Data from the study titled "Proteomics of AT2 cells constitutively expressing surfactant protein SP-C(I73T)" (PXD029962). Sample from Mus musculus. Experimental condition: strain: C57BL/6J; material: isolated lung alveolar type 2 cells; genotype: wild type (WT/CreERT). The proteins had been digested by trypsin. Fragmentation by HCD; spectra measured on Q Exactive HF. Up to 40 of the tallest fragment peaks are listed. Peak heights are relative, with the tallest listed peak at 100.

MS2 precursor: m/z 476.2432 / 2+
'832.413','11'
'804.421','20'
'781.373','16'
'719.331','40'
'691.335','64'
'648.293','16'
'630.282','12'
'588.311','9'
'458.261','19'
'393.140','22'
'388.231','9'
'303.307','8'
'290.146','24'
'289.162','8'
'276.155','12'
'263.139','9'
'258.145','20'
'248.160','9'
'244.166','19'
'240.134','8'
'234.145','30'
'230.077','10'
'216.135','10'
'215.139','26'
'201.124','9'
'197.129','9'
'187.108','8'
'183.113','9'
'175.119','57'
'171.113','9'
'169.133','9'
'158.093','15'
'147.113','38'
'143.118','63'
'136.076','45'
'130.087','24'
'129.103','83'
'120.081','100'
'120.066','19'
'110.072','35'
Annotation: 147.113 is y1 +K; 276.155 is y2 +E; 781.373 is y6; 171.113 is b2 +GL; 129.103 is y1-H2O; 130.087 is y1-NH3; 258.145 is y2-H2O; 143.118 is a2; 393.140 is internal NDY; 136.076 is immonium Y
Putative peptide: GLNDYLEK (probable, 90%)
Chemical formula: C42H66N10O15
Theoretical neutral mass: 950.4709 Da
Mass error: +1.0 ppm
Intensity explained: 34%
Cleavages seen: 3 of 7
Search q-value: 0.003
From protein: Dynein axonemal heavy chain 3 (Dnah3, Q8BW94)
Location: 1126-1133
Neutral mass: 950.472 Da
Stretches of unproven order: G1-L2, N3-L6